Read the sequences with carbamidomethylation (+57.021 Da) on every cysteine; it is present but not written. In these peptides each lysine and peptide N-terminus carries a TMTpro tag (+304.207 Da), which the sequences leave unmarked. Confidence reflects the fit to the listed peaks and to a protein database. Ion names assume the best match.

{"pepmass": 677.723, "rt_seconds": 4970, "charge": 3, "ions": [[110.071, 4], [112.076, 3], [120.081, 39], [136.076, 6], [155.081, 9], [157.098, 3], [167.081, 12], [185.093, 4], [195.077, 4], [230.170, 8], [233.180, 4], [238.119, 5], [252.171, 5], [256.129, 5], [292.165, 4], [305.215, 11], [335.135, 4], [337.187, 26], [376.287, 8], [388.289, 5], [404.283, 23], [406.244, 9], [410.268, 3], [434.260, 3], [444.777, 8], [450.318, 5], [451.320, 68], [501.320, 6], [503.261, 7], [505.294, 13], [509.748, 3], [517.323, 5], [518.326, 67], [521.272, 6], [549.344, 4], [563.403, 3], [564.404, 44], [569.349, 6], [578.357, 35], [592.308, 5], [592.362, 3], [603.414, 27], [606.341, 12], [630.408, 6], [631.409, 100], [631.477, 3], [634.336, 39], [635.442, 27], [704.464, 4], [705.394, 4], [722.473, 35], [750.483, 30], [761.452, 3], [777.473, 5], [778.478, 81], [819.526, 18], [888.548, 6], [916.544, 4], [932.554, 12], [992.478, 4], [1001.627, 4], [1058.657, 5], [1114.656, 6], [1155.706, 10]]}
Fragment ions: 451.320: y1 +K; 564.404: y2 +L; 635.442: y3 +A; 722.473: y4 +S; 819.526: y5 +P; 410.268: y5 2+; 404.283: b1 +V; 518.326: b2 +N; 631.409: b3 +L; 778.478: b4 +F; 932.554: b6 +PG; 704.464: y4-H2O; 888.548: y6-H3PO4; 444.777: y6-H3PO4 2+; 1001.627: y7-H3PO4; 501.320: y7-H3PO4 2+; 1058.657: y8-H3PO4; 1155.706: y9-H3PO4; 578.357: y9-H3PO4 2+; 761.452: b4-NH3; 1114.656: b8-H3PO4; 376.287: a1; 603.414: a3; 750.483: a4; 155.081: int. PG; 157.098: int. PS-CO; 167.081: int. PS-H2O; 185.093: int. PS; 238.119: int. PSA-H2O; 256.129: int. PSA; 120.081: F immonium; 305.215: tag ion
Proposed sequence: VNLFPGLS[Phospho]PSALK
ID confidence: almost certain, 99%
Mods: phosphorylation on S8
Calculated monoisotopic mass: 2030.1463 Da
Backbone bonds with an ion: 10 of 12
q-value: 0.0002
Source protein: 182 kDa tankyrase-1-binding protein (TNKS1BP1, Q9C0C2)
Measured neutral mass: 2030.147 Da
Order taken from the database: P5-G6, L7-S8

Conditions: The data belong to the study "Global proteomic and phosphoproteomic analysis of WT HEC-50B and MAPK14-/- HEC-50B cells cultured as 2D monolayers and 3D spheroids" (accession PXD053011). The sample was prepared from Homo sapiens. The study asks how 3D spheroid culture, which mimics malignant peritoneal effusion, changes the proteome and phosphoproteome of high grade endometrial carcinoma cells, and whether the kinase MAPK14 (p38a) is needed for these changes. Wild type and MAPK14 knockout HEC-50B cells were grown as 2D monolayers or 3D spheroids for 12 days in biological triplicate, then TMTpro 16plex labelled and pooled. These runs are the phosphopeptide-enriched fractions of the pooled plex. Sample details: strain: HEC-50B; material: cells; time: 12 days culture; extract: phosphopeptides (Fe-NTA enrichment); mixed conditions: wild type and MAPK14 knockout, 2D monolayer and 3D spheroid; fraction: 4. The digestion used trypsin. These are HCD spectra acquired on Orbitrap Exploris 480.